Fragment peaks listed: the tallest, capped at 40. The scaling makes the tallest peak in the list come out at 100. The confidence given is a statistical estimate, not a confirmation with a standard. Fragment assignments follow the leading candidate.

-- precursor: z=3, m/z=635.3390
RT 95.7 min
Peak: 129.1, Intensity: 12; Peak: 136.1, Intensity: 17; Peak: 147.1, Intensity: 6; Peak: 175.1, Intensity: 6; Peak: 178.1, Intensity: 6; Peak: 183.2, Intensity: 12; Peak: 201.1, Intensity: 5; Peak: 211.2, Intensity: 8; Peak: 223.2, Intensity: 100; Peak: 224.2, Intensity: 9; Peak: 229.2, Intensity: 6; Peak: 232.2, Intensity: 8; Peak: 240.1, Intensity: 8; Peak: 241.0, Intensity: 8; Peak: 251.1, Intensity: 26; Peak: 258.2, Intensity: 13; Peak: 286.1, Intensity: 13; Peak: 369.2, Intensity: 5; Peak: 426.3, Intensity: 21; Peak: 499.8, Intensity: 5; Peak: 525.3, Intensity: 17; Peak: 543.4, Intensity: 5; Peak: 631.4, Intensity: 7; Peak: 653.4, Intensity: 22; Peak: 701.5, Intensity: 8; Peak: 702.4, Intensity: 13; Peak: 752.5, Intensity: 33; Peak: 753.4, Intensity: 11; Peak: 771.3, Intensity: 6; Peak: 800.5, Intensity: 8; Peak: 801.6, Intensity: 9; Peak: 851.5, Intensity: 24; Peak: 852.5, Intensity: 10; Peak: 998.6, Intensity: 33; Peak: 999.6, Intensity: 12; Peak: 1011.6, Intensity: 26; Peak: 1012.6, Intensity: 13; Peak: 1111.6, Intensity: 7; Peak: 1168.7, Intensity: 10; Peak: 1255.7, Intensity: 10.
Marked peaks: 175.1 -> y1, 232.2 -> y2, 369.2 -> y3, 426.3 -> y4, 525.3 -> y5, 653.4 -> y6, 752.5 -> y7, 851.5 -> y8, 998.6 -> y9, 499.8 -> y9(2+), 1111.6 -> y10, 1168.7 -> y11, 1255.7 -> y12, 771.3 -> y15(2+), 251.1 -> b2, 240.1 -> b4(2+), 631.4 -> b6-H2O, 223.2 -> a2, 136.1 -> immonium Y, 753.4 -> y7 M+1, 852.5 -> y8 M+1, 999.6 -> y9 M+1
Leading candidate: SYIDGLSGLFVVQVGHGR
Assignment confidence: very high, 99%
PTMs: none; Formula: C86H134N24O25; Calculated mass: 1902.9952 Da; Mass error: -0.0 ppm; Share of listed intensity explained: 69%; Backbone bonds with an ion: 15 of 17

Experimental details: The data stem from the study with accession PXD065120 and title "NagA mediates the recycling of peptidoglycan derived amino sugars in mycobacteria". organism=Mycolicibacterium smegmatis. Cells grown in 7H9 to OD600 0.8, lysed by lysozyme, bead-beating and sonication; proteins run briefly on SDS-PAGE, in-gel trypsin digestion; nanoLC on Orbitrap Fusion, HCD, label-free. Sample conditions: material: whole cells; medium: Middlebrook 7H9; time: mid-exponential phase (OD600 0.8); genotype: wild type. The peptides come from proteins digested with trypsin. Instrument | Orbitrap Fusion. MS2 resolution: low (0.5 m/z tolerance).